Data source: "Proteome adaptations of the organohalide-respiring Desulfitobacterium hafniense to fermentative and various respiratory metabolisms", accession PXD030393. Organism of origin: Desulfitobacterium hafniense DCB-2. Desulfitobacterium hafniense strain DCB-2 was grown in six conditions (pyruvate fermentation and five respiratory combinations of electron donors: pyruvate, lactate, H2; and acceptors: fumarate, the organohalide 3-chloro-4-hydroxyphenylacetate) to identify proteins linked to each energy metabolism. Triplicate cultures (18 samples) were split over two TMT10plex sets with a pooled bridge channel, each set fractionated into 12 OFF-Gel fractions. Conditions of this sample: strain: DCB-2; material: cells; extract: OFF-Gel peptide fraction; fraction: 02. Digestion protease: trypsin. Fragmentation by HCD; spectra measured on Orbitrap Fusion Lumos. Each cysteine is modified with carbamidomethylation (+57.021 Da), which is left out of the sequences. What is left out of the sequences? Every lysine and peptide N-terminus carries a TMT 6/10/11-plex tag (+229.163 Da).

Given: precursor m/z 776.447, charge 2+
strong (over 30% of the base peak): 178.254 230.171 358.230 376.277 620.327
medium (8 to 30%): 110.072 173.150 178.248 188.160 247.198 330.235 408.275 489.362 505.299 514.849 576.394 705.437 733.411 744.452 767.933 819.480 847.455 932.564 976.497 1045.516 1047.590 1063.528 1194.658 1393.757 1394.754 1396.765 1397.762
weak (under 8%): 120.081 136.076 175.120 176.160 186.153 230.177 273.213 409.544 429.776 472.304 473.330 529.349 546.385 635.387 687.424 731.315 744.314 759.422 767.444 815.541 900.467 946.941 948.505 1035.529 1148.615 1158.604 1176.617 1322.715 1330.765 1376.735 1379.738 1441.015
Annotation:
120.081 → Imm-F
230.171 → cleaved tag
330.235 → a1
358.230 → b1
376.277 → y1
489.362 → y2
505.299 → b2
576.394 → y3
620.327 → b3
687.424 → y4-H2O
705.437 → y4
733.411 → b4
767.444 → precursor-H2O^2
767.933 → precursor-NH3^2
819.480 → y5
847.455 → b5
932.564 → y6
948.505 → a6
976.497 → b6
1035.529 → a7
1045.516 → b7-H2O
1047.590 → y7
1063.528 → b7
1148.615 → a8
1158.604 → b8-H2O
1176.617 → b8
1194.658 → y8
Likeliest peptide: QFDLNESIK (firm)
Modifications: only the fixed ones
Formula: C64[13C]8H116N14[15N]2O21
Theoretical neutral mass: 1550.8710 Da
Share of listed intensity explained: 61%
Bonds covered: 8 of 8
Source protein: Methyl-accepting chemotaxis sensory transducer (Dhaf_4393, B8FVJ6)
Protein's organism: Desulfitobacterium hafniense
Specificity: one end was not made by the enzyme
Stretches of unproven order: none